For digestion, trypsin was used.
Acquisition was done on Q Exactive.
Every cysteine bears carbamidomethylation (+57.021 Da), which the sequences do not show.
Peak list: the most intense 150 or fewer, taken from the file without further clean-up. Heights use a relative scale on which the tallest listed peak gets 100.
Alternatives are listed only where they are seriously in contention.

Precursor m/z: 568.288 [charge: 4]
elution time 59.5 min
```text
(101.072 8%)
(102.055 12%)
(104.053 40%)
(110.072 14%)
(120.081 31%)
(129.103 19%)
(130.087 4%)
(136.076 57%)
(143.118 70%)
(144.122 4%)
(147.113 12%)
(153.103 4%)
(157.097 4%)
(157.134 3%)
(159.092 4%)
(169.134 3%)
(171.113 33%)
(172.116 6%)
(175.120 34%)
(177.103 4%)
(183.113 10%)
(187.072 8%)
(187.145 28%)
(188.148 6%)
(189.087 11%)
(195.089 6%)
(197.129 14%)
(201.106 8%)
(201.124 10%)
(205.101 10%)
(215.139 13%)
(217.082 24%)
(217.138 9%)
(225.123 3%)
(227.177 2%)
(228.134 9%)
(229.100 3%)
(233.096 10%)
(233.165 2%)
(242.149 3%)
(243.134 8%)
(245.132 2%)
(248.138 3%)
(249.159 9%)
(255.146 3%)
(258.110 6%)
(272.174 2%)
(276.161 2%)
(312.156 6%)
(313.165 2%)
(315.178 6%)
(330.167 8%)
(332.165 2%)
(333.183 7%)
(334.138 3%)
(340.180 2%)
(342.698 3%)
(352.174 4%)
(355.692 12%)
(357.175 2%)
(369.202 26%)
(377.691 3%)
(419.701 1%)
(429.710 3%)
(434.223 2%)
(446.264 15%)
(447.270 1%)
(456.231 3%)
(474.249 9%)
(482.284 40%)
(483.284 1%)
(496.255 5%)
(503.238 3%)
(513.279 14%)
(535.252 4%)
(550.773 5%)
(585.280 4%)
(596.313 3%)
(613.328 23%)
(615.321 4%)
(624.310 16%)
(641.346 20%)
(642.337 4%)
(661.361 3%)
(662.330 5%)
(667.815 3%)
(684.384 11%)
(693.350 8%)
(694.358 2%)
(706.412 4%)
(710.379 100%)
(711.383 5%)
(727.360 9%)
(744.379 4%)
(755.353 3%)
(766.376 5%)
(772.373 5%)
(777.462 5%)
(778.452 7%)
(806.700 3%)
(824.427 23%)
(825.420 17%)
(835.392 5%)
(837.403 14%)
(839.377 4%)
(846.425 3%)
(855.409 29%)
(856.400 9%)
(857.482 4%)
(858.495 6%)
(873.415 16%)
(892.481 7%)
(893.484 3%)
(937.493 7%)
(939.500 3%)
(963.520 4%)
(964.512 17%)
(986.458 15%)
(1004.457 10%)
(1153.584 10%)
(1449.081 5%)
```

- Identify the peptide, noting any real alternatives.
  QLRDQMTMLSEINPMLGHR, confident, 99%

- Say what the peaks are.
  101.072 [a1]; 102.055 [E immonium]; 104.053 [M immonium]; 110.072 [H immonium]; 175.120 [y1]; 183.113 [internal-LS-H2O]; 189.087 [internal-SE-CO]; 195.089 [internal-GH]; 201.106 [internal-PM-CO]; 201.124 [internal-LS]; 205.101 [internal-MT-CO]; 215.139 [internal-EI-CO]; 217.082 [internal-SE]; 217.138 [internal-ML-CO]; 225.123 [b2-NH3]; 228.134 [internal-IN]; 229.100 [internal-PM]; 233.096 [internal-MT]; 242.149 [b2]; 243.134 [internal-EI]; 245.132 [internal-ML]; 248.138 [b4-H2O^2]; 312.156 [internal-LSE-H2O]; 330.167 [internal-LSE]; 332.165 [internal-MLS]; 352.174 [y3-NH3]; 355.692 [y6^2]; 369.202 [y3]; 377.691 [b6-H2O^2]; 456.231 [internal-INPM]; 482.284 [y4]; 483.284 [y4 M+1]; 496.255 [b4-NH3]; 513.279 [b4]; 550.773 [b9-NH3^2]; 613.328 [y5]; 624.310 [b5-NH3]; 641.346 [b5]; 693.350 [y6-NH3]; 694.358 [y6-NH3 M+1]; 710.379 [y6]; 711.383 [y6 M+1]; 744.379 [a6]; 755.353 [b6-NH3]; 772.373 [b6]; 824.427 [y7]; 855.409 [b7-H2O]; 856.400 [b7-NH3]; 873.415 [b7]; 937.493 [y8]; 986.458 [b8-H2O]; 1004.457 [b8]; 1153.584 [y10]
Likely interfering peptide: GLADAFIIGEK [z=2] - 147.113 [y1]; 171.113 [b2]; 357.175 [b4]; 446.264 [y4]; 706.412 [y6]; 892.481 [y8]; 963.520 [y9]